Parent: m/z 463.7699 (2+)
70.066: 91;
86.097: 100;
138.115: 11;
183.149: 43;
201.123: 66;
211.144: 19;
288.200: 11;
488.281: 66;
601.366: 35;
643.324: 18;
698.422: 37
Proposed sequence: DLPLAELR
Match probability: 0.99
Modifications: none
Chemical formula: C41H71N11O13
Calculated monoisotopic mass: 925.5233 Da
Mass error: +2.1 ppm
Cleavages seen: 4 of 7
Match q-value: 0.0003
Peak annotations: 288.200 -> y2 | 488.281 -> y4 | 601.366 -> y5 | 698.422 -> y6 | 201.123 -> a2 | 183.149 -> LP-28 internal | 211.144 -> LP internal | 70.066 -> Imm-P | 86.097 -> Imm-L/I

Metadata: The biological material was derived from Microbacterium sp. Experimental condition: strain: Viu2A. Enzyme: trypsin. Measured on Q Exactive HF.